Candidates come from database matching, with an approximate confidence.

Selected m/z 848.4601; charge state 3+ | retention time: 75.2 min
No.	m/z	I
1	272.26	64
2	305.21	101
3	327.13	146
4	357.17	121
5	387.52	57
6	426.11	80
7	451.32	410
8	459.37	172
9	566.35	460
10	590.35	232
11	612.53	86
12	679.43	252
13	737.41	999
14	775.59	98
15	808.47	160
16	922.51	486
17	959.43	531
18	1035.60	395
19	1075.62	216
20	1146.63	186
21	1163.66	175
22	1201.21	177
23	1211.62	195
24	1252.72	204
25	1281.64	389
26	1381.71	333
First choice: [+304.2071]-EGVFPDNFAVQINELDK[+304.2071]
Chance of being right: 0.99
Next best: none close
PTMs: a TMTpro tag on the N-terminus and a TMTpro tag on K17; Monoisotopic mass: 2542.3564 Da; Precursor error: +0.8 ppm; Intensity explained: 67%; Bonds covered: 10 of 16; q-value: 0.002; Protein's organism: Homo sapiens; Residues whose order the peaks leave open: E1-V3, P5-A9
Assigned peaks:
305.21 tag ion
327.13 internal-PDN
357.17 internal-INE
451.32 y1
566.35 y2
590.35 b3
679.43 y3
737.41 b4
808.47 y4
922.51 y5
1035.60 y6
1146.63 y7-NH3
1163.66 y7
1281.64 b9

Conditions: Sample organism: Homo sapiens. Conditions of this sample: run type: fraction series; extract: whole proteome (no phospho-enrichment); tmt channels: vehicle (DMSO) or ALK inhibitor (AL1), monoculture or coculture with fibroblasts, 4 replicates each; fraction: 13. The peptides come from proteins digested with trypsin. Mass spectrometer: Q Exactive.